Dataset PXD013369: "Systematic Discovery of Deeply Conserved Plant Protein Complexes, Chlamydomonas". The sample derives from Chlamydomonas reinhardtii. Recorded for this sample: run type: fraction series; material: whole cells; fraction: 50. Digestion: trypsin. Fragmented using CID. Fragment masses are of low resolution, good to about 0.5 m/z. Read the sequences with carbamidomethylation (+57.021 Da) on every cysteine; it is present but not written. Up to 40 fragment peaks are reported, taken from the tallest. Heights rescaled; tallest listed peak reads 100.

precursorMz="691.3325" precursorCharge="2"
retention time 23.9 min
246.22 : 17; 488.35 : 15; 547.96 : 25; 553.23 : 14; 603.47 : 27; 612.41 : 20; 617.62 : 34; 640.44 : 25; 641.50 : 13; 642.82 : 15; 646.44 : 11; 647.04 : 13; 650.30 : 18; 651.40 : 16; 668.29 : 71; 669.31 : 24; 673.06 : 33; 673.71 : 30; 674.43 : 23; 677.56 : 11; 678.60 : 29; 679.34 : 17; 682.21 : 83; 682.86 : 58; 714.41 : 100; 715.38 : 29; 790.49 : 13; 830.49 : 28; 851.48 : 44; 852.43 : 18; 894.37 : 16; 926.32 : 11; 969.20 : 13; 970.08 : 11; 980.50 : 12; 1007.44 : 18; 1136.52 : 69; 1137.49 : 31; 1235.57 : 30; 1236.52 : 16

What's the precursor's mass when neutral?
Mass (neutral) 1380.650 Da, computed as (m/z − 1.00728) × 2.

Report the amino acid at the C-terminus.
Lysine (K)

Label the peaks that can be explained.
246.22 y2
488.35 y4
547.96 y9^2+
603.47 y10-18^2+
612.41 y10^2+
650.30 b6-18
668.29 b6
669.31 b6 isotope
682.21 precursor-18^2+
714.41 y6
715.38 y6 isotope
851.48 y7
852.43 y7 isotope
894.37 b8
980.50 y8
1007.44 b9
1136.52 b10
1137.49 b10 isotope
1235.57 b11
1236.52 b11 isotope

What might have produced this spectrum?
GTENEHPEIEVK
Assignment confidence: confident

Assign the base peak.
The ion y6 accounts for m/z 714.41: the last 6 residues (PEIEVK), charge 1+.